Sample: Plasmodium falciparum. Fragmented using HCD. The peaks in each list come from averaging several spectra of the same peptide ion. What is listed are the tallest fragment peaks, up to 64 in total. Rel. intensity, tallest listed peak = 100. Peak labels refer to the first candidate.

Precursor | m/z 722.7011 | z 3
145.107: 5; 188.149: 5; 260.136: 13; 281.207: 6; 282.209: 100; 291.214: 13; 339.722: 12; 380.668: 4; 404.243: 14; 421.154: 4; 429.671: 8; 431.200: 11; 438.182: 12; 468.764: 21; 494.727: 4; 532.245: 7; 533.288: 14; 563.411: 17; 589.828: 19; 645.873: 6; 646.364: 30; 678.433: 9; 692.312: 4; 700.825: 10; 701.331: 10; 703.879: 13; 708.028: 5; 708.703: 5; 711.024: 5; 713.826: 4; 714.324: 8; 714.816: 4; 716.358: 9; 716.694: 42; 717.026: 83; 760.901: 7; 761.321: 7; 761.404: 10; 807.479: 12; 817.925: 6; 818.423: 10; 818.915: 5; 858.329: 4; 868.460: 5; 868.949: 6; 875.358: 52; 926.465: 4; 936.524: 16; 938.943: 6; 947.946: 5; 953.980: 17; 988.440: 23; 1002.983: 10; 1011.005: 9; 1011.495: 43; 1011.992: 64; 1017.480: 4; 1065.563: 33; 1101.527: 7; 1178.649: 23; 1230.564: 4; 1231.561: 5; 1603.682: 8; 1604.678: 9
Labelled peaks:
145.107	intact tag
260.136	b1
282.209	y2²⁺
291.214	y1
339.722	y3²⁺
404.243	y4²⁺
431.200	b3
468.764	y5²⁺
532.245	b4
533.288	y6²⁺
563.411	y2
589.828	y7²⁺
646.364	y8²⁺
678.433	y3
703.879	y9²⁺
716.694	p-H2O³⁺
717.026	p-NH3³⁺
760.901	y10²⁺
761.404	y10²⁺ isotope
807.479	y4
817.925	y11²⁺
818.423	y11²⁺ isotope
818.915	y11²⁺ 2nd isotope
858.329	b7-NH3
875.358	b7
936.524	y5
953.980	y14²⁺
988.440	b8
1065.563	y6
1101.527	b9
1178.649	y7
1230.564	b10
1231.561	b10 isotope
1603.682	b13
1604.678	b13 isotope
Matches:
1) [iTRAQ4plex]-DGNTNNDILEEEDK[iTRAQ4plex]K[iTRAQ4plex] (99%)
Modified residues: an iTRAQ 4-plex tag on the N-terminus, an iTRAQ 4-plex tag on K14 and an iTRAQ 4-plex tag on K15; Elemental formula: C81[13C]9H148N23[15N]3O35; Share of listed intensity explained: 71%; Order not fixed by the main ion series: G2-N3